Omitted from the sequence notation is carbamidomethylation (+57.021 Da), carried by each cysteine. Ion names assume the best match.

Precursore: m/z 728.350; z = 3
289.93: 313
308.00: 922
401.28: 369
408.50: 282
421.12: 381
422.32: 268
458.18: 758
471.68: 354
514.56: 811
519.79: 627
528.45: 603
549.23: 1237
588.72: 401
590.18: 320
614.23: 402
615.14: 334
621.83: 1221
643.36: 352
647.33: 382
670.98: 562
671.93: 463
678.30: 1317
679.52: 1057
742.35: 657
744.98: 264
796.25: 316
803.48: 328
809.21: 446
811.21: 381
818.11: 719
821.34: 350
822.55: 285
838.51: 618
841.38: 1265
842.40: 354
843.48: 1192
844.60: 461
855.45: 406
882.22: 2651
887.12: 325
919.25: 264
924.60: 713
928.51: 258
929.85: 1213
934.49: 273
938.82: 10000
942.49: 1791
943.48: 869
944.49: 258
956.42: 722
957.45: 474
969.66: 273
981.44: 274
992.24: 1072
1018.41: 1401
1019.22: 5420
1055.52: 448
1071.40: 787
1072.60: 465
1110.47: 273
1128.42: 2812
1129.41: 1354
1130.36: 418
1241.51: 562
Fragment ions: y2 = 308.00, y3 = 421.12, y4 = 549.23, y5 = 678.30, y6 = 841.38, y7 = 956.42, y8 = 1071.40, y9 = 1128.42, y10 = 1241.51, y11^2+ = 670.98, y17^2+ = 992.24, b6 = 647.33, b8 = 843.48, b9 = 942.49, b10 = 1055.52, b10^2+ = 528.45, b16^2+ = 882.22, b17^2+ = 938.82, b18^2+ = 1018.41, y9-H2O = 1110.47, b17-H2O^2+ or b17-NH3^2+ = 929.85, y6 isotope = 842.40, b8 isotope = 844.60, b9 isotope = 943.48, y7 isotope = 957.45, y8 isotope = 1072.60, y9 isotope = 1129.41
Proposed peptides: {"SIKTCGPVVLGDDYEKLCE": "high"}
PTMs: only the fixed ones
Calculated mass: 2182.0286 Da
Share of listed intensity explained: 62%
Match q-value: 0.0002
Organism: Schizosaccharomyces pombe
Precursor neutral mass: 2182.028 Da

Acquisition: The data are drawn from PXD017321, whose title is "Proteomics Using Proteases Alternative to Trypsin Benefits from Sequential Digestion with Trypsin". Organism of origin: Schizosaccharomyces pombe OY26. For these measurements the instrument was LTQ Orbitrap Elite and fragmentation was done by CID. The fragment scans are low resolution (about ±0.5 m/z).